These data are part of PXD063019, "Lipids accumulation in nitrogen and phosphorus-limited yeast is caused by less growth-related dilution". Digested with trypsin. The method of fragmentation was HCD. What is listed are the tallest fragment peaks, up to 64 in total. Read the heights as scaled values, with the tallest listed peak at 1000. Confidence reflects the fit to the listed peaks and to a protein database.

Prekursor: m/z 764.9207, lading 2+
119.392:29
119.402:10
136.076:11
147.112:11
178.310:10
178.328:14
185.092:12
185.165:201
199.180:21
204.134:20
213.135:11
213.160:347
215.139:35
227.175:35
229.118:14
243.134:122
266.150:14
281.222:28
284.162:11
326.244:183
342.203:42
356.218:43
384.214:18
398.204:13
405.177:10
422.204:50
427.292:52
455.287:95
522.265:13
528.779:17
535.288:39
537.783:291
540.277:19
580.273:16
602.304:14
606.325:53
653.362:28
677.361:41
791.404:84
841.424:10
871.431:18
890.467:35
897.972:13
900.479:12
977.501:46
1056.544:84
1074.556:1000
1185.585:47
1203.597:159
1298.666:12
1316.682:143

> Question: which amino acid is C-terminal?
Lysine, symbol K.

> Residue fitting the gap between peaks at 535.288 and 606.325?
Taking the difference yields 71.037, in agreement with alanine (A), residue mass 71.037.

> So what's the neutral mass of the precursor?
A neutral mass of 1527.827 Da follows from (m/z − 1.00728) × 2.

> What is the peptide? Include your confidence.
- VLLEPSVNAAIW[+31.9898]GK, fairly confident, 90%

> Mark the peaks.
1074.556	y10
213.160	b2
537.783	y10^2
185.165	a2
326.244	b3
1203.597	y11
1316.682	y12
243.134	int(LE)
455.287	b4
1056.544	y10-H2O
791.404	y7
606.325	y5
427.292	a4
422.204	y3
1185.585	y11-H2O
977.501	y9
356.218	int(LLE)
677.361	y6
535.288	y4
215.139	int(LE-CO)
227.175	int(LL)
890.467	y8
199.180	int(LL-CO)
204.134	y2
540.277	int(PSVNAA)
528.779	y10-H2O^2
266.150	int(PSV-H2O)
602.304	y11^2
398.204	int(PSVN)
185.092	int(PS)
1298.666	y12-H2O
284.162	int(PSV)
147.112	y1
405.177	y3-NH3

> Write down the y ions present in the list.
y1, y2, y3, y4, y5, y6, y7, y8, y9, y10, y11 and y12.

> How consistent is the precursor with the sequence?
-1.9 ppm, based on a calculated m/z of 764.9221.